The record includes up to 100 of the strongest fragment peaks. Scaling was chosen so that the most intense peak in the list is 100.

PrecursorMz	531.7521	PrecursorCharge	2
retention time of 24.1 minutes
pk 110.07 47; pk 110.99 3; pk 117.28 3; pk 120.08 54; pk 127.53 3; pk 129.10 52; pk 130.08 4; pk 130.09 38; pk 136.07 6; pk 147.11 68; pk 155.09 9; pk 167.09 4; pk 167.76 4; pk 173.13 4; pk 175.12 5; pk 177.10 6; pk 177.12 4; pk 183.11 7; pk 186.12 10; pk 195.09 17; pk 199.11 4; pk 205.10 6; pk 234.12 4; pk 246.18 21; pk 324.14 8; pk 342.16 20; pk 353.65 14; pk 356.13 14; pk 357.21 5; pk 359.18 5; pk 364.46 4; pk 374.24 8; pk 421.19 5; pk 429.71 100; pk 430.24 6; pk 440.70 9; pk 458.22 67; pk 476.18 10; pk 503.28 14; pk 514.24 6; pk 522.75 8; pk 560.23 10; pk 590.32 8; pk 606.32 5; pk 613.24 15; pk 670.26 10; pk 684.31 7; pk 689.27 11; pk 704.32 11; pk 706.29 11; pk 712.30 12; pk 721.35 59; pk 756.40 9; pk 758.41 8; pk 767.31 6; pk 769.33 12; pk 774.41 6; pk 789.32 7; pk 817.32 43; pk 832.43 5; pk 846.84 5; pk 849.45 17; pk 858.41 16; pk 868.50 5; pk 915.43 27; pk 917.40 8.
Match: FGHW(diox)EQVK
How sure: fairly high
Alternatives: -
Mods: dioxidation on W4
Chemical formula: C49H67N13O14
Backbone bonds with an ion: 7 of 7
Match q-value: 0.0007
Protein match: AMP-dependent synthetase and ligase (Fjoh_4728, A5FAN8)
Species: Flavobacterium johnsoniae
Measured neutral mass: 1061.490 Da
Fragment matches: y1 147.11, y2 246.18, y3 374.24, y4 503.28, y5 721.35, y6 858.41, y6(2+) 429.71, y7 915.43, y7(2+) 458.22, b2 205.10, b3 342.16, b4 560.23, b5 689.27, b6 817.32, y1-18 129.10, y1-17 130.09, y3-17 357.21, y5-17 704.32, y6-17(2+) 421.19, b3-18 324.14, a2 177.10, a6 789.32, precursor-18(2+) 522.75, internal-GH-28 167.09, internal-GH 195.09, internal-HW(diox) 356.13, internal-W(diox)EQ 476.18, internal-HW(diox)EQ 613.24, H immonium 110.07, F immonium 120.08

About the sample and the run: Organism(s): Flavobacterium johnsoniae UW101. Conditions of this sample: strain: UW101; extract: SDS-PAGE gel bands, trypsin digest. Digested with trypsin. For these measurements the instrument was Orbitrap Fusion Lumos.